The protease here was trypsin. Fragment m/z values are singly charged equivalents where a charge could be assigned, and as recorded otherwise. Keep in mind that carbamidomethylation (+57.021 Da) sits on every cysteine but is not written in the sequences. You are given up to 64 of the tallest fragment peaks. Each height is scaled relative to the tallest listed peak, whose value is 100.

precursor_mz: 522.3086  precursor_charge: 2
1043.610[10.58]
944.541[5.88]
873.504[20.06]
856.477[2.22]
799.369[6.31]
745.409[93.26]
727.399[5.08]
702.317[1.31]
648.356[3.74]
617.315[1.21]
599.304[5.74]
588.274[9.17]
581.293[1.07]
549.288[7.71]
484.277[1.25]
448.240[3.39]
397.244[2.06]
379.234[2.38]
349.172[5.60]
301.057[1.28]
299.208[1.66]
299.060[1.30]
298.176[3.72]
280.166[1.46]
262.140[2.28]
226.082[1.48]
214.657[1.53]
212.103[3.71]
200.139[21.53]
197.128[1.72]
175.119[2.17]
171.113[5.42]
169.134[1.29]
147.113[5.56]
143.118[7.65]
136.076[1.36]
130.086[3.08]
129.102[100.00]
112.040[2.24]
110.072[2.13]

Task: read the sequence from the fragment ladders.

A neutral mass of 1042.603 Da follows from the precursor at m/z 522.3086 with charge 2+.

From a start of water plus a proton (19.018), the y ions read from the C-terminal end:
y1 147.113: +128.095 = K
y2 262.140: +115.027 = D
y3 349.172: +87.032 = S
y4 448.240: +99.068 = V
y5 549.288: +101.048 = T
y6 648.356: +99.068 = V
y7 745.409: +97.053 = P
y8 873.504: +128.095 = K
y9 944.541: +71.037 = A
End of the y ladder to MH+: 99.07 = V

b series, read from the N-terminus, beginning at a proton (1.007):
b2 171.113: +170.106 = maybe A + V, or G + L/I; order not shown
b3 299.208: +128.095 = K

Record: peptide VAKPVTVSDK, matched; mass 1042.602 Da, calculated.

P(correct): 0.99
Peak labels: y1-H2O 129.102, y1-NH3 130.086, a2 143.118, y1 147.113, internal-PV-CO 169.134, b2 171.113, internal-PV 197.128, internal-AK 200.139, y2 262.140, internal-PVT-H2O 280.166, internal-PVT 298.176, b3 299.208, y3 349.172, b4-NH3 379.234, internal-PVTV 397.244, y4 448.240, internal-PVTVS 484.277, y5 549.288, internal-PVTVSD 599.304, y6 648.356, y7-H2O 727.399, y7 745.409, y8-NH3 856.477, y8 873.504, y9 944.541, parent 1043.610